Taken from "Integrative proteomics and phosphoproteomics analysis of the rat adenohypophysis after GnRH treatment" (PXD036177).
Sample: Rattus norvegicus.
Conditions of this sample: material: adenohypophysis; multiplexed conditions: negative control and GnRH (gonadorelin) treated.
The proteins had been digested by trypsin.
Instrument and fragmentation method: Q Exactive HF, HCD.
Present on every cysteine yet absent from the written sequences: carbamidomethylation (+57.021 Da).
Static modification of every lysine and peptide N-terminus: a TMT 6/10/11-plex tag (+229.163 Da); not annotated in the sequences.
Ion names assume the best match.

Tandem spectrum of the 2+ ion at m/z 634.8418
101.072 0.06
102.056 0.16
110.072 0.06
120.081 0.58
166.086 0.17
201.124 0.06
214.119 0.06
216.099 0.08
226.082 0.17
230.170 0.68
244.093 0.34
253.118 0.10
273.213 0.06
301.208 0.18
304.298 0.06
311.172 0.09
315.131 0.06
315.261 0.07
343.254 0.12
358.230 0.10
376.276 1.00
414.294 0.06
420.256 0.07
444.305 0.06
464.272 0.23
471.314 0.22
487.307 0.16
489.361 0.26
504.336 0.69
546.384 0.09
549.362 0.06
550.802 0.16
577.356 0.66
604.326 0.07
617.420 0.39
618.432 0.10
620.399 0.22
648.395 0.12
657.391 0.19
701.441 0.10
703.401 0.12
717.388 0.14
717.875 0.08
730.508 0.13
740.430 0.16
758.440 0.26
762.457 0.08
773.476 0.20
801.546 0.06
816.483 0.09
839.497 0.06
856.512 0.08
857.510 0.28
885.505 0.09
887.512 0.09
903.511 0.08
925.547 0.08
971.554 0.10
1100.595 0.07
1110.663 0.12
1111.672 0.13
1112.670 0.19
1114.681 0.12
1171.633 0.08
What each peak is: 102.056 imm(E); 120.081 imm(F); 166.086 y1; 230.170 cleaved tag; 253.118 y2; 273.213 a1; 301.208 b1; 311.172 int(PVN); 464.272 b2; 549.362 a3; 577.356 b3; 773.476 b5; 887.512 b6
Best match: AYLPVNESF
Reliability: 99%
Modifications: only the fixed ones | Chemical formula: C57[13C]4H90N11[15N]O17 | Mass error: +3.1 ppm | Cleavages seen: 7 of 8 | Precursor neutral mass: 1267.669 Da | Peptide ends: one end was not made by the enzyme